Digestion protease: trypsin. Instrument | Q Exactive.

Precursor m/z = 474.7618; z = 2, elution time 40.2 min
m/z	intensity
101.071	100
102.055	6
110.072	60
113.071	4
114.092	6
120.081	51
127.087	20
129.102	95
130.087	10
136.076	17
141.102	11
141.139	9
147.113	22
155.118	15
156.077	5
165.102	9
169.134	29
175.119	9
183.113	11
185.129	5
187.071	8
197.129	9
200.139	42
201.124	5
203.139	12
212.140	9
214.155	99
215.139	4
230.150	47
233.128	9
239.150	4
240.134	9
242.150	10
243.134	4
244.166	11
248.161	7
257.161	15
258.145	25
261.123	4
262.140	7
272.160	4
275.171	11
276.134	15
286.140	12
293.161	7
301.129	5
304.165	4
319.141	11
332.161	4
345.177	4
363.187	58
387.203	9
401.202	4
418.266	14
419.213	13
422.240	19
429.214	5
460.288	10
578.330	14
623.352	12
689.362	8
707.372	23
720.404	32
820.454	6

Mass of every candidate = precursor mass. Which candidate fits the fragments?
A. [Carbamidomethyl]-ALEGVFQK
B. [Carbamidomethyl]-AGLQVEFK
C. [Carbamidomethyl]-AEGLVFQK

The answer is [Carbamidomethyl]-ALEGVFQK, option A. b and y ions matched to peaks: 7 for A, 2 for B and 4 for C.

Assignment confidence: 0.85
Peak annotations: {"a1": 101.071, "Imm-E": 102.055, "Imm-F": 120.081, "y1-H2O": 129.102, "y1-NH3": 130.087, "y1": 147.113, "a2": 214.155, "b2": 242.150, "y2-H2O": 257.161, "y2-NH3": 258.145, "y2": 275.171, "int EGV": 286.140, "int GVF": 304.165, "y3": 422.240, "y5": 578.330, "y6-H2O": 689.362, "y6": 707.372, "y7": 820.454}